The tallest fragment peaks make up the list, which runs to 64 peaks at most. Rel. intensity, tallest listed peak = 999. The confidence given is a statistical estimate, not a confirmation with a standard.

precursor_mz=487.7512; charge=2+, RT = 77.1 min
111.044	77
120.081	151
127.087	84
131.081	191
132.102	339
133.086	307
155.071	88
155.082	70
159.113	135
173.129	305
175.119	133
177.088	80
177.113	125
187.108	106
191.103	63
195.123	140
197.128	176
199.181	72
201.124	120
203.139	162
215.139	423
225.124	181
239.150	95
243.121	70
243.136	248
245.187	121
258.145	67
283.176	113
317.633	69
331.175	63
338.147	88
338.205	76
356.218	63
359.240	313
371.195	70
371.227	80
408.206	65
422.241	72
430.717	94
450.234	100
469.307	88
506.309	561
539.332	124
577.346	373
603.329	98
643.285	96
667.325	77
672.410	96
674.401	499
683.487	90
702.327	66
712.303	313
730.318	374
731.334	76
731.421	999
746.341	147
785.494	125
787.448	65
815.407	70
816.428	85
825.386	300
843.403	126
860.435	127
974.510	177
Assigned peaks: 132.10 -> y1, 245.19 -> y2, 816.43 -> y7, 643.29 -> b6, 730.32 -> b7, 843.40 -> b8, 712.30 -> b7-H2O, 825.39 -> b8-H2O, 131.08 -> a2, 702.33 -> a7, 815.41 -> a8, 120.08 -> immonium F
Leading candidate: SAAEHFSII
Assignment confidence: 0.98
Modified residues: none
Formula: C44H67N11O14
Calculated mass: 973.4869 Da
Precursor error: +1.0 ppm
Share of listed intensity explained: 21%
Bonds covered: 4 of 8
Organism: Homo sapiens

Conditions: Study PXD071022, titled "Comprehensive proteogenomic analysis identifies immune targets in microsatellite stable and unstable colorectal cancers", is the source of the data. The sample was taken from Homo sapiens. Sample conditions: material: primary tumor tissue (colon); clinical group: colorectal adenocarcinoma; extract: HLA class I peptides (W6/32 immunoprecipitation). Proteolytic digestion was not part of the sample preparation. The measurements were made on Orbitrap Ascend.